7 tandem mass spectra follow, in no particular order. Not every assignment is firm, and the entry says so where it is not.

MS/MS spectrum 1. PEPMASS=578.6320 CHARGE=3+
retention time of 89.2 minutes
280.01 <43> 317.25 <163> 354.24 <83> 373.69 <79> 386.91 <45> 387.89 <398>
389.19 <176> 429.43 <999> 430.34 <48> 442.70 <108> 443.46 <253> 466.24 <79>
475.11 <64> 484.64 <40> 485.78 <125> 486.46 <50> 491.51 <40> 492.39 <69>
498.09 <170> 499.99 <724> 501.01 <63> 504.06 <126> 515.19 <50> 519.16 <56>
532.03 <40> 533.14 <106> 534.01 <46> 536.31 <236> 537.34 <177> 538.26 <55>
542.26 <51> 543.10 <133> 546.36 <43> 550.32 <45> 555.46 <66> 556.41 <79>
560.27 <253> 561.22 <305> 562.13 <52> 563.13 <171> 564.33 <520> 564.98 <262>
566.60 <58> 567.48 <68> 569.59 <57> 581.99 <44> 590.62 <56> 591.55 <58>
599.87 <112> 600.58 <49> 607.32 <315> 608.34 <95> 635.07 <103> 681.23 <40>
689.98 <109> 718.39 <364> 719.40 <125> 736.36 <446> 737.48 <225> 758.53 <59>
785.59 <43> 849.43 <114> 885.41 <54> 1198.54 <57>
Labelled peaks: {"y5+": 607.32, "y6+ +E": 736.36, "y7+ +L": 849.43, "y12+++": 504.06, "b7+": 885.41, "b7++": 443.46, "b8++ +L": 499.99, "b9++ +E": 564.33, "b11++ +PH": 681.23, "y6-H2O+": 718.39, "y5+ isotope": 608.34, "y6-H2O+ isotope": 719.40, "y6+ isotope": 737.48}
Call: [Gln->pyro-Glu]-QLC[Carbamidomethyl]RSPC[Carbamidomethyl]LEPHILK, very likely, 90%
Intensity explained: 36%; Species: Homo sapiens; Precursor neutral mass: 1732.874 Da; Order not fixed by the main ion series: Q1-L2, C3-C7, P10-H11, I12-K14

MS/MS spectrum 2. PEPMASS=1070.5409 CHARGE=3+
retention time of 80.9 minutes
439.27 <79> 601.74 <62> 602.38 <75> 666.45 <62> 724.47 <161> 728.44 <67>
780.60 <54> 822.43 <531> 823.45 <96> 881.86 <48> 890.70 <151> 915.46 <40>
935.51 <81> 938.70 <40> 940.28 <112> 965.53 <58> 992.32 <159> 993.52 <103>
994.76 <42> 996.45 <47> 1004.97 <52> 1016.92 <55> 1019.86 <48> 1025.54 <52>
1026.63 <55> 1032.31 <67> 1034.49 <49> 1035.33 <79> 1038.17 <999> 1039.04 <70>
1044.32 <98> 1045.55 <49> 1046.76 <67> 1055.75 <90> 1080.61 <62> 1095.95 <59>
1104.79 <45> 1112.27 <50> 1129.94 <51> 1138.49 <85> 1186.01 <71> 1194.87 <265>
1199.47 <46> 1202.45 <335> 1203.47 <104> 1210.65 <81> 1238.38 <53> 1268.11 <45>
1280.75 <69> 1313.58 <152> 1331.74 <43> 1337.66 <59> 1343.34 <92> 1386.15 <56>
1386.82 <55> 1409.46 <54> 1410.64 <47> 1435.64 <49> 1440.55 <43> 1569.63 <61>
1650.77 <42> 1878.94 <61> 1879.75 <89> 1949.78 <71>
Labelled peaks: {"y20++": 1016.92, "y23++ +GDA": 1138.49, "y29++": 1386.15, "b6+": 439.27, "b12+": 935.51, "b13+ +G": 992.32, "b17+": 1435.64, "b21++": 890.70, "y7-H2O+": 724.47, "b13+ isotope": 993.52}
Call: AAAAPGASPSPGGDAAWSEAGPGPRPLARSASPPK, toss-up, 55% or TLTQESC[Carbamidomethyl]DVSPVLTQAM[Oxidation]EALQDRPVLYK at M+1, long shot, 5%
The evidence is split between these peptides.
Precursor neutral mass: 3208.601 Da

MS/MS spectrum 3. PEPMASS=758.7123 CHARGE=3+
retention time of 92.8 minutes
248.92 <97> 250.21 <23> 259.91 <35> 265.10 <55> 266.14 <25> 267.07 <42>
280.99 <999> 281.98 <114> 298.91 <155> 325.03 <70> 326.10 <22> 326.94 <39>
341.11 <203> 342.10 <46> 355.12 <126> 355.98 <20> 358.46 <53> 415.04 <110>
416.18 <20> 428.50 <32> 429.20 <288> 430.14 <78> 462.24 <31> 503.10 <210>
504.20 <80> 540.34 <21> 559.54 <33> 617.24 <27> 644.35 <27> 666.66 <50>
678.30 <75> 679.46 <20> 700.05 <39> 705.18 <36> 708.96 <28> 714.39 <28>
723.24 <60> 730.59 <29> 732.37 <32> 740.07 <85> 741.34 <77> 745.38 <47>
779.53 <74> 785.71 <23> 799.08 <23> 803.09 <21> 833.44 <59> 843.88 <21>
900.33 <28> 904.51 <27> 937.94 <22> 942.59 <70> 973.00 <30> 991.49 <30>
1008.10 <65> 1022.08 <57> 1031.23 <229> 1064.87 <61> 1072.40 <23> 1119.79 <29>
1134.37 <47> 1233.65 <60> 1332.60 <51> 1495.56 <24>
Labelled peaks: {"y4+": 462.24, "y6+ +SE": 678.30, "y7+ +T": 779.53, "y8+ +Y": 942.59, "y12++": 700.05, "y18++": 1031.23, "b11+": 1233.65, "b12+ +V": 1332.60, "b18++": 1008.10, "b6-H2O+": 644.35, "y6+ isotope": 679.46}
Call: NVYVADLTEEVVYTSEMALK, very likely, 90%
Intensity explained: 16%; Species: Homo sapiens; Precursor neutral mass: 2273.115 Da; Order not fixed by the main ion series: N1-V2, Y3-T8, E9-V11, S15-E16, M17-A18, L19-K20

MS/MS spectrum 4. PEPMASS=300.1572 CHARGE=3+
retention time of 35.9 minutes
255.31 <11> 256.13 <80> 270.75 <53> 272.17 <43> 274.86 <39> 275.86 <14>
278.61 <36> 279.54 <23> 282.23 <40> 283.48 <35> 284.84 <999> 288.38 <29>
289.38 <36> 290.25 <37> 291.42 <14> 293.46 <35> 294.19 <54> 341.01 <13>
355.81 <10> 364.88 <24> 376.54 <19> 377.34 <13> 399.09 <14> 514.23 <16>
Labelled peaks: {"y2+ +PR": 272.17}
Call: [Acetyl]-MPRAEPR, very likely, 90%
Intensity explained: 3%; Species: Homo sapiens; Precursor neutral mass: 897.450 Da; Order not fixed by the main ion series: M1-E5, P6-R7

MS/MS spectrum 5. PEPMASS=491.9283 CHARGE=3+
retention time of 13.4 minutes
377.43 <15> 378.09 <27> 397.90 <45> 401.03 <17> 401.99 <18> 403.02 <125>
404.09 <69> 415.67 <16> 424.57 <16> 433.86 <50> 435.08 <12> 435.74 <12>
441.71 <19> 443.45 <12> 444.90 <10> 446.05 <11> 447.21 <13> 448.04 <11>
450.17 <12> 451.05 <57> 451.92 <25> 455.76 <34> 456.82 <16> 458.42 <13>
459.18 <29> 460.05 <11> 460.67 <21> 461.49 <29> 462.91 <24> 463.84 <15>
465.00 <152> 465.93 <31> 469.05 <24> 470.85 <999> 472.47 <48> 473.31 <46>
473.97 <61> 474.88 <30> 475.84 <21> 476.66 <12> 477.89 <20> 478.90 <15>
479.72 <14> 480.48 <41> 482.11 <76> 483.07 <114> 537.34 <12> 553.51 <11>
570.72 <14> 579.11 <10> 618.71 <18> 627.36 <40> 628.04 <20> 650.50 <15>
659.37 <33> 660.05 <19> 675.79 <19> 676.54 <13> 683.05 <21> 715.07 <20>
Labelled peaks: {"y13++": 659.37, "b11++": 470.85}
Call: VGAGISTPSGIPDFR, very likely, 90%
Intensity explained: 38%; Species: Homo sapiens; Precursor neutral mass: 1472.763 Da; Order not fixed by the main ion series: V1-G2, A3-I11, P12-R15

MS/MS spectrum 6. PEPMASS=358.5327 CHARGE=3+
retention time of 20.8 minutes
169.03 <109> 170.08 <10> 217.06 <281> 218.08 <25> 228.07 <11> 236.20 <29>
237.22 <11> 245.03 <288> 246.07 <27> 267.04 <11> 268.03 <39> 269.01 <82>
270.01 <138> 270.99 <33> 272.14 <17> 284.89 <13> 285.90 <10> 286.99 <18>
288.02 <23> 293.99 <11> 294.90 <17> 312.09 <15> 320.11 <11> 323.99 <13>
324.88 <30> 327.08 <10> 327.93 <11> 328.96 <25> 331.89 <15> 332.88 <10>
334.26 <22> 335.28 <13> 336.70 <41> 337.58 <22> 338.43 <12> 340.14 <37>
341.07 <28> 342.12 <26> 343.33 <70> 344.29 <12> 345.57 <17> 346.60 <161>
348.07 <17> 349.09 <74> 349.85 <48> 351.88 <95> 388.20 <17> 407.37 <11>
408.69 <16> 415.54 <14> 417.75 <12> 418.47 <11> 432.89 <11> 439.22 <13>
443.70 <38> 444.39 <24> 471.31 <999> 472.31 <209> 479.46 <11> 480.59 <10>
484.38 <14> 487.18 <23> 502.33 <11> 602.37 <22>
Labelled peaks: {"b4+": 487.18, "b5+ +D": 602.37}
Call: EQTQDLIVK, likely, 80%
Precursor neutral mass: 1072.576 Da

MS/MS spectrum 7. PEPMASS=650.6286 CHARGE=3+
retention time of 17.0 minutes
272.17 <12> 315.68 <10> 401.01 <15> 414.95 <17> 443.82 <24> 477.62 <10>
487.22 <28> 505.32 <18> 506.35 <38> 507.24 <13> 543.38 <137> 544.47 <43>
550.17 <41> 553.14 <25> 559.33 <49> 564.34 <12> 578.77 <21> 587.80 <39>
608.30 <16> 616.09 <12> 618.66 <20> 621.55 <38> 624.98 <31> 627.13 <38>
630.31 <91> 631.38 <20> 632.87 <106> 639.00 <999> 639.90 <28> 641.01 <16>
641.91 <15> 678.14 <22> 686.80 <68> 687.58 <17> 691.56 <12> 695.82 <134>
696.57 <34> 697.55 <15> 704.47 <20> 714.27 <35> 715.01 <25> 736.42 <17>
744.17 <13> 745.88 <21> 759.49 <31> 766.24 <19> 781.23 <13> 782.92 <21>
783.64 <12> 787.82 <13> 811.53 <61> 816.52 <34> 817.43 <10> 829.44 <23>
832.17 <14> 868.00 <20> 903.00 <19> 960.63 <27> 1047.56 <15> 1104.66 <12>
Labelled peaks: {"b5+": 543.38, "b6+ +S": 630.31, "y4-H2O+": 487.22, "b5+ isotope": 544.47, "b6+ isotope": 631.38}
Call: RSLSVSSEEEEPDDGWK, very likely, 90%
Intensity explained: 12%; Species: Homo sapiens; Precursor neutral mass: 1948.864 Da; Order not fixed by the main ion series: R1-V5, S7-K17

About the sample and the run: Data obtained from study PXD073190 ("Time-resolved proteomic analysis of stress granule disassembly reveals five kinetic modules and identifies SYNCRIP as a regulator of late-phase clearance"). The sample under study is from Homo sapiens. The study follows which proteins sit near the stress granule protein G3BP1 as stress granules dissolve after arsenite stress is removed. Human HEK293T cells expressing tagged G3BP1 were photo-crosslinked at six recovery time points (0 to 50 min, three replicates each). Crosslinked proteins were then pulled down and quantified label-free to group proteins by their timing. The peptides come from proteins digested with trypsin. The spectra come from LTQ Orbitrap, and fragmentation was by CID. Fragment tolerance: 0.5 m/z.